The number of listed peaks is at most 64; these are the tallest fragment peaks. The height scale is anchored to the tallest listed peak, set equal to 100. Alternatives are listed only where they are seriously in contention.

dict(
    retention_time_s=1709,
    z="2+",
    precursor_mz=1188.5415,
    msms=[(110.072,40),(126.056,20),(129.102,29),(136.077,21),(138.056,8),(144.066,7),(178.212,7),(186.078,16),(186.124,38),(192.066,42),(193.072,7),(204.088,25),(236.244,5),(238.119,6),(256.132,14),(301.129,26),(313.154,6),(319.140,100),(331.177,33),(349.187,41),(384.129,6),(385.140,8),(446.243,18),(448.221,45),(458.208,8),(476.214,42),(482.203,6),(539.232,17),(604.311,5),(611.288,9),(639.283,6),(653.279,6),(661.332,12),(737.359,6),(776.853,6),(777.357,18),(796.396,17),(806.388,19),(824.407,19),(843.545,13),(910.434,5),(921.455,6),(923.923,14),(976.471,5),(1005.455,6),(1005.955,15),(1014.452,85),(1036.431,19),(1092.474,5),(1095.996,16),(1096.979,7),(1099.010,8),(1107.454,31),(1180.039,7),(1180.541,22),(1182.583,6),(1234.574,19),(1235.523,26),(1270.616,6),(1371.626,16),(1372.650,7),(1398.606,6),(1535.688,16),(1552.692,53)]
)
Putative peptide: GKYPGTGYPGYKAGYYNGYHY
Estimated confidence: near certain
Molecular formula: C114H146N26O31
Intensity explained: 66%
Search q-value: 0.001
Species: Diaphorina citri
Measured neutral mass: 2375.068 Da
Residues whose order the peaks leave open: G1-K2, G5-T6, G14-Y16, H20-Y21
Interpreted peaks: y2 = 319.140, y18 2+ = 1014.452, y13 = 1552.692, PGTGY internal = 476.214, b3 = 349.187, imm H = 110.072, b2 = 186.124, b3-H2O = 331.177, y9 = 1107.454, y10 = 1235.523, y2-H2O = 301.129, imm Y = 136.077, y8 = 1036.431, b8 = 824.407, b8-H2O = 806.388, b4 = 446.243, y4 = 539.232, a8 = 796.396, y13-NH3 = 1535.688, y19 2+ = 1095.996, y18-NH3 2+ = 1005.955, PGT internal = 256.132, b7 = 661.332, precursor-NH3 2+ = 1180.039, PGT-H2O internal = 238.119, y18-H2O 2+ = 1005.455, b9 = 921.455, y3 = 482.203, y11 = 1398.606, PGTG internal = 313.154, y5 = 653.279, y13 2+ = 776.853, b6 = 604.311, b17-H2O 2+ = 910.434

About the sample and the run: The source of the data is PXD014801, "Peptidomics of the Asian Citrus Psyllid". Species: Diaphorina citri. Peptides extracted with phenol, chloroform/methanol or TCA/acetone methods, separated by centrifugal ultrafiltration, desalted, and analysed by high-resolution LC-MS/MS on an Orbitrap Fusion Lumos. The peptides were measured without protease digestion. Instrument of acquisition: Orbitrap Fusion Lumos.